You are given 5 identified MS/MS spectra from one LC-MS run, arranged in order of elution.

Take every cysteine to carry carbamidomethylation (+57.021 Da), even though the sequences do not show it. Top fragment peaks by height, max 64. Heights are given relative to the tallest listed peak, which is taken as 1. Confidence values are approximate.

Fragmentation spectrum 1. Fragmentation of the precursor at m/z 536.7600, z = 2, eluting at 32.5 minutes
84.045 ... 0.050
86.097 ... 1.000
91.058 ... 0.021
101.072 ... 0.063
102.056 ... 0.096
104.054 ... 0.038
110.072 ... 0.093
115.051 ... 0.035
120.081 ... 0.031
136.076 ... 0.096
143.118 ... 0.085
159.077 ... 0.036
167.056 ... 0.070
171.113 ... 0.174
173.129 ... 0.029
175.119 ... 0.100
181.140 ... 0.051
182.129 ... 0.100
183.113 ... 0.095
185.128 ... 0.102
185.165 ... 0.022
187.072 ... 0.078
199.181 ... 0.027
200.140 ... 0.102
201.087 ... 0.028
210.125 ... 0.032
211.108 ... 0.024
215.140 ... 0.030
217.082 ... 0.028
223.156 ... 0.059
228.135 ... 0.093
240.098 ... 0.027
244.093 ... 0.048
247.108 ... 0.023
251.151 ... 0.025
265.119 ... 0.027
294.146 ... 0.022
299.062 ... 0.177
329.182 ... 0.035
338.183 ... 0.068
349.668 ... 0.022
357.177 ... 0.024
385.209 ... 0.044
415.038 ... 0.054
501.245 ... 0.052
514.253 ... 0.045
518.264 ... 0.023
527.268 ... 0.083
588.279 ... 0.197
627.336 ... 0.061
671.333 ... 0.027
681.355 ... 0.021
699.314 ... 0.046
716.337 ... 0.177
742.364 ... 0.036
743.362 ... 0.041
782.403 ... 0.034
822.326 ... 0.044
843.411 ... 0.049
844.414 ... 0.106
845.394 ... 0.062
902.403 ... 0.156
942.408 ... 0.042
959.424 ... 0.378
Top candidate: LGGEQSYYR (firm)
Calculated mass: 1071.4985 Da | Precursor error: +6.4 ppm | Backbone bonds with an ion: 8 of 8 | Residues the ladder does not order: none
Assignments: {"imm(E-H2O)": 84.045, "imm(L/I)": 86.097, "imm(Q)": 101.072, "imm(E)": 102.056, "GG internal": 115.051, "imm(Y)": 136.076, "a2": 143.118, "GE-CO internal": 159.077, "b2": 171.113, "y1": 175.119, "GE internal": 187.072, "a3": 200.140, "b3-H2O": 210.125, "b3": 228.135, "GGE internal": 244.093, "a4": 329.182, "y2": 338.183, "y5-H2O^2": 349.668, "b4": 357.177, "y3": 501.245, "y4": 588.279, "y5-NH3": 699.314, "y5": 716.337, "y7": 902.403, "y8": 959.424}

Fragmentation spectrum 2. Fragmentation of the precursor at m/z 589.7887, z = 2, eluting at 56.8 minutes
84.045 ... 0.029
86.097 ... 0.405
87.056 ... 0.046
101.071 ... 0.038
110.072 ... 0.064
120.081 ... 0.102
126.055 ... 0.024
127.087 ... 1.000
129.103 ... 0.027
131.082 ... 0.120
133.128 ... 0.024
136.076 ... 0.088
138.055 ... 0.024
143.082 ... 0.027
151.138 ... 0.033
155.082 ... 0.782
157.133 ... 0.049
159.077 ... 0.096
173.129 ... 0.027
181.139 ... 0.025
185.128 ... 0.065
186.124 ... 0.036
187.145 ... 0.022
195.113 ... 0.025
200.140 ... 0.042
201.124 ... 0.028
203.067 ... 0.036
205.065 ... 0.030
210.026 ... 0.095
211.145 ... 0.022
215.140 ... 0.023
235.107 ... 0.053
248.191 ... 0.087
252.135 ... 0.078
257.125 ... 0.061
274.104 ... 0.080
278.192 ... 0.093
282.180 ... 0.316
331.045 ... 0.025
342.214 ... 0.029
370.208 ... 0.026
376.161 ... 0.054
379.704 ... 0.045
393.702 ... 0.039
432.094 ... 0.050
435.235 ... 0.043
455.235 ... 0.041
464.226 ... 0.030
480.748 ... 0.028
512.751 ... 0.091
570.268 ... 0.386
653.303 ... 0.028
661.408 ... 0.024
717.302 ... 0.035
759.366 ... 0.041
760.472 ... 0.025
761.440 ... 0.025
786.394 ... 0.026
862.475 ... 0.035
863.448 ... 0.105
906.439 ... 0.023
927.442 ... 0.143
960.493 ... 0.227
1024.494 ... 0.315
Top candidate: GPPPLM[+15.9949]PPHGY (firm)
Calculated mass: 1177.5590 Da | Precursor error: +3.2 ppm | Backbone bonds with an ion: 5 of 10 | Residues the ladder does not order: G1-P2, P4-L5, H9-Y11
Assignments: {"imm(L/I)": 86.097, "imm(H)": 110.072, "a2": 127.087, "imm(Y)": 136.076, "b2": 155.082, "PP internal": 195.113, "PL internal": 211.145, "b3": 252.135, "y3": 376.161, "PPLM[+15.9949] internal": 455.235, "y8^2": 464.226, "y9-CH4SO^2": 480.748, "y9^2": 512.751, "y5": 570.268, "y6-CH4SO": 653.303, "y6": 717.302, "y8-CH4SO": 863.448, "y8": 927.442, "y9-CH4SO": 960.493, "y9": 1024.494}

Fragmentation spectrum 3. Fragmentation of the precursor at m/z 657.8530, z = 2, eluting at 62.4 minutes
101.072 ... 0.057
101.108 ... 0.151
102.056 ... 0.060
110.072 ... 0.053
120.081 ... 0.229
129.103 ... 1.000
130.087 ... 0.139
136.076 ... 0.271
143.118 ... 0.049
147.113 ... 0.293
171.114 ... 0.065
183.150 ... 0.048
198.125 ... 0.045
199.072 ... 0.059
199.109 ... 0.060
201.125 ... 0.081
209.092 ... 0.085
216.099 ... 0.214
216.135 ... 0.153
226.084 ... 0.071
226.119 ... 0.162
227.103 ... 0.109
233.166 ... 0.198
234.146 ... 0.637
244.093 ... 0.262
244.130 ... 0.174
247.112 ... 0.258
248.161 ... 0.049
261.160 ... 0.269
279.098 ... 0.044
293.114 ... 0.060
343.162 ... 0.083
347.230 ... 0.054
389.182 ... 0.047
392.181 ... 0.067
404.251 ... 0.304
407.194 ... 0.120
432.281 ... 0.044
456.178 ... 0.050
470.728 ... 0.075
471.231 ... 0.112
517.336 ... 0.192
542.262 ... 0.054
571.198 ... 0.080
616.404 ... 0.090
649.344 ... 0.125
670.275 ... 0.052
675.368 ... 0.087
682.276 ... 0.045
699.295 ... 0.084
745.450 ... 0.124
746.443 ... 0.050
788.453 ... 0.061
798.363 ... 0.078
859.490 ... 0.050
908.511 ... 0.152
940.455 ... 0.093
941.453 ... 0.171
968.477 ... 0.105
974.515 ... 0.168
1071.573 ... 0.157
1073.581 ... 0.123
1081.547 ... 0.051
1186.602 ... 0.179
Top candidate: KN[+0.9840]YYEVLGVTK (firm)
Calculated mass: 1313.6867 Da | Precursor error: +3.6 ppm | Backbone bonds with an ion: 10 of 10 | Residues the ladder does not order: none
Assignments: {"a1": 101.108, "imm(E)": 102.056, "y1-H2O": 129.103, "y1-NH3": 130.087, "imm(Y)": 136.076, "y1": 147.113, "a2": 216.135, "b2-H2O": 226.119, "b2-NH3": 227.103, "b2": 244.130, "y2": 248.161, "y3": 347.230, "b3-H2O": 389.182, "YEV internal": 392.181, "y4": 404.251, "b3": 407.194, "YYE internal": 456.178, "y5": 517.336, "y6": 616.404, "parent-NH3^2": 649.344, "b5-NH3": 682.276, "b5": 699.295, "y7": 745.450, "b6": 798.363, "y8": 908.511, "b8": 968.477, "y9": 1071.573, "y10": 1186.602}

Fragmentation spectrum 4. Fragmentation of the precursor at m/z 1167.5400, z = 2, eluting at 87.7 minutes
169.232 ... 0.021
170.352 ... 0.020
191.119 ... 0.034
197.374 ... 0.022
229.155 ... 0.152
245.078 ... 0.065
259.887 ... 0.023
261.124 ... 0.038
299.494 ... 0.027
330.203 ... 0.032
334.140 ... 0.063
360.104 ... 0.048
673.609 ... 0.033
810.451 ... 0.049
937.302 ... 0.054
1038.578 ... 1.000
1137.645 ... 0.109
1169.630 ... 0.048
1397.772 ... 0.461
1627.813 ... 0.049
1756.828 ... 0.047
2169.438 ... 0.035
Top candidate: AFDEDEDDPYVPMRPGVATPL (good)
Calculated mass: 2333.0522 Da | Precursor error: +5.7 ppm | Backbone bonds with an ion: 7 of 20 | Residues the ladder does not order: A1-D3, E4-E6, P9-Y10, P12-A18, P20-L21
Assignments: {"a2": 191.119, "y2": 229.155, "DE internal": 245.078, "PY internal": 261.124, "y3": 330.203, "b3": 334.140, "DED internal": 360.104, "b8": 937.302, "y10": 1038.578, "y11": 1137.645, "y13": 1397.772, "y15": 1627.813}

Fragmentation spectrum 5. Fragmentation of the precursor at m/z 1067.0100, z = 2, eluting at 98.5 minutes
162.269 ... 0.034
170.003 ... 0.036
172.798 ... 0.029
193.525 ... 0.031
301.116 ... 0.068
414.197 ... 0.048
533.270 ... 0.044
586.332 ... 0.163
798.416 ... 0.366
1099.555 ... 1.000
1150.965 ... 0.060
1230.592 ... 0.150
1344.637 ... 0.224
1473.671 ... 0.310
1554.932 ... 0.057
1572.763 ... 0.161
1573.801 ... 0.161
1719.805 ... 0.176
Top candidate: GGADLFVENMPGFPDNIRPS (good)
Calculated mass: 2131.9997 Da | Precursor error: +2.7 ppm | Backbone bonds with an ion: 9 of 19 | Residues the ladder does not order: G1-D4, P11-F13, P14-D15, N16-S20
Assignments: {"b4": 301.116, "b5": 414.197, "y5": 586.332, "y7": 798.416, "y10": 1099.555, "y11": 1230.592, "y12": 1344.637, "y13": 1473.671, "y14": 1572.763, "y15": 1719.805}

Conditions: Organism: Homo sapiens. Sample conditions: material: cultured cells; fraction: HILIC fraction 09. Ions fragmented via HCD.